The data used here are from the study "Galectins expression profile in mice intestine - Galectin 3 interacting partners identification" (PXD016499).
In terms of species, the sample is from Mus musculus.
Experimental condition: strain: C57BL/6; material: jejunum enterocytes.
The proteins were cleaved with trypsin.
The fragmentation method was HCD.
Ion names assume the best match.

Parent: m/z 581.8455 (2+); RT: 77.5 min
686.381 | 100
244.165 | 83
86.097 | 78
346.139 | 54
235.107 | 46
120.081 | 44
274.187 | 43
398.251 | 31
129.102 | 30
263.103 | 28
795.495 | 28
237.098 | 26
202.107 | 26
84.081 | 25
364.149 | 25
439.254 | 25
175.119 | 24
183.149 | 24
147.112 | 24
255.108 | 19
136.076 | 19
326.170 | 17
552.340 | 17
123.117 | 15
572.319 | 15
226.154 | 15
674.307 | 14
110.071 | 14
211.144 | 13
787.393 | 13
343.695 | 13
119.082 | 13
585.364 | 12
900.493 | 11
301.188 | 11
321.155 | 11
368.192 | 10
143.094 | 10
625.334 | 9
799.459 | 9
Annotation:
147.112,y1
244.165,y2
585.364,y5
795.495,y7
398.251,y7++
255.108,b2
368.192,b3
129.102,y1-H2O
226.154,y2-H2O
237.098,b2-H2O
326.170,int PID
439.254,int LPID
552.340,int PIDLL
84.081,immonium K-NH3
86.097,immonium L/I
110.071,immonium H
Proposed peptides:
* TH(ox)LPIDLLPK (confidence 65%)
* anything else (confidence 35%)
Precursor neutral mass: 1161.676 Da